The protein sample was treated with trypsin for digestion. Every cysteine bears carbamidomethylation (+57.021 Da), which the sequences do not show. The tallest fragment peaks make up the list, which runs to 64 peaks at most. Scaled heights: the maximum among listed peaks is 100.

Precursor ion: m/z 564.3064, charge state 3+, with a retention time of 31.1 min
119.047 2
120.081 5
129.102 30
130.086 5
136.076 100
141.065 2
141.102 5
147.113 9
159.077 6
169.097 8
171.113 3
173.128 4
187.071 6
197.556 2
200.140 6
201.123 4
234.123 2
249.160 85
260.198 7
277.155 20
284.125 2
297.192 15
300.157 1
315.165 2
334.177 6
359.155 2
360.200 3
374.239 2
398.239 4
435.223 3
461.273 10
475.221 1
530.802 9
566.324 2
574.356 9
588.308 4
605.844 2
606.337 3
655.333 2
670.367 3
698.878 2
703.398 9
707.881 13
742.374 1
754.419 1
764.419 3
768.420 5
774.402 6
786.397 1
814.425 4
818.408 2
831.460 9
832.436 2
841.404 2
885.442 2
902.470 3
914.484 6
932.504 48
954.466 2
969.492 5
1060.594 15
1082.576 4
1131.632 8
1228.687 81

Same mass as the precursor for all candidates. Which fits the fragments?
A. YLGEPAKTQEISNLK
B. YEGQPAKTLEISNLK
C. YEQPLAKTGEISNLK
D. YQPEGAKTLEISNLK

The answer is YLGEPAKTQEISNLK, option A. b and y ions with a match: 17 for A, 7 for B, 9 for C and 7 for D.

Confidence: very high, 99%
Marked peaks:
y1-H2O	129.102
y1-NH3	130.086
imm(Y)	136.076
internal PA-CO	141.102
y1	147.113
internal GE-CO	159.077
internal PA	169.097
internal LG	171.113
internal IS-CO	173.128
internal GE	187.071
internal AK	200.140
internal IS	201.123
a2	249.160
y2	260.198
b2	277.155
internal GEP	284.125
internal PAK	297.192
internal LGE	300.157
internal ISN	315.165
b3	334.177
internal TQE	359.155
y3	374.239
internal PAKT	398.239
y4	461.273
y9++	530.802
y10++	566.324
y5	574.356
y11-H2O++	605.844
y11-NH3++	606.337
y12-H2O++	670.367
y13-H2O++	698.878
y6	703.398
y13++	707.881
b7-NH3	742.374
y14++	764.419
y7-NH3	814.425
y7	831.460
y8-H2O	914.484
y8	932.504
y9	1060.594
y10	1131.632
y11	1228.687